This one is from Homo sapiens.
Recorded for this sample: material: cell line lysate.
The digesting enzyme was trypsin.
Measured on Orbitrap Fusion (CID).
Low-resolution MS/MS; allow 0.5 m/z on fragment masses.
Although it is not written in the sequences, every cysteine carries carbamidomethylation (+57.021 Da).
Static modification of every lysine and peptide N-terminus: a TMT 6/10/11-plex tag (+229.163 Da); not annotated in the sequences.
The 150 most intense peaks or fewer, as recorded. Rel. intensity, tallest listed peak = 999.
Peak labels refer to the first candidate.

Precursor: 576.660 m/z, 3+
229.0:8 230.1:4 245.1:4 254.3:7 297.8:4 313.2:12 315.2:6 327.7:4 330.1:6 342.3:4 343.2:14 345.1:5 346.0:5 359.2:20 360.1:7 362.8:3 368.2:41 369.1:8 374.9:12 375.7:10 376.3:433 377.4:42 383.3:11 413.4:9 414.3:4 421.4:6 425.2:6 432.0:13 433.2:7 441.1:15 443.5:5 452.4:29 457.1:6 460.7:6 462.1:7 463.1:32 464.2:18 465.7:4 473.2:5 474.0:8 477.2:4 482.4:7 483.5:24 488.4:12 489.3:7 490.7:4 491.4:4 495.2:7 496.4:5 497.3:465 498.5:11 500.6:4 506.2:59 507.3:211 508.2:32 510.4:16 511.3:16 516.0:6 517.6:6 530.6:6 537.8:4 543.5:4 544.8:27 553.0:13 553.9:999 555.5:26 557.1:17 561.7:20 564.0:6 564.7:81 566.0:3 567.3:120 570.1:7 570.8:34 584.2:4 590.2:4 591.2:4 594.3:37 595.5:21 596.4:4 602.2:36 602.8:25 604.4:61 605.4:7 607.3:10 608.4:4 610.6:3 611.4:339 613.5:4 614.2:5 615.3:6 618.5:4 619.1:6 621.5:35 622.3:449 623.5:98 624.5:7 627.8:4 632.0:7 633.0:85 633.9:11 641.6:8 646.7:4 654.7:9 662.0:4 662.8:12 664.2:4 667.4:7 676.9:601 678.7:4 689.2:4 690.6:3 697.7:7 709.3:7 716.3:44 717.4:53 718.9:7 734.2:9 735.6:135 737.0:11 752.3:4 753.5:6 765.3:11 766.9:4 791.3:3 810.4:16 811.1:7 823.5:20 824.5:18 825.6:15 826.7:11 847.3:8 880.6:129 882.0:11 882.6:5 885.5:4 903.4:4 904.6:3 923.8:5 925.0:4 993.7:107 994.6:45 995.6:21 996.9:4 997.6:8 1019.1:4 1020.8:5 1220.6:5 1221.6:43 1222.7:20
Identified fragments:
| m/z | ion |
|---|---|
| 376.3 | y1 +K |
| 507.3 | y2 +M |
| 622.3 | y3 +D |
| 735.6 | y4 +L |
| 368.2 | y4++ |
| 561.7 | y8++ |
| 506.2 | b2 +YI |
| 880.6 | b6 |
| 993.7 | b7 +I |
| 497.3 | b7++ |
| 553.9 | b8++ +L |
| 1221.6 | b9 +D |
| 611.4 | b9++ |
| 676.9 | b10++ +M |
| 604.4 | y3-H2O |
| 717.4 | y4-H2O |
| 544.8 | b8-H2O++ |
| 570.8 | parent-H2O+++ |
| 377.4 | y1 isotope |
| 508.2 | y2 isotope |
| 605.4 | y3-H2O isotope |
| 623.5 | y3 isotope |
| 994.6 | b7 isotope |
Match: YITGTDILDMK, 99%
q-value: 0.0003
Protein match: Transmembrane emp24 domain-containing protein 5 (TMED5, Q9Y3A6)
Observed mass: 1726.958 Da
Order not shown by the fragments: Y1-I2, G4-D6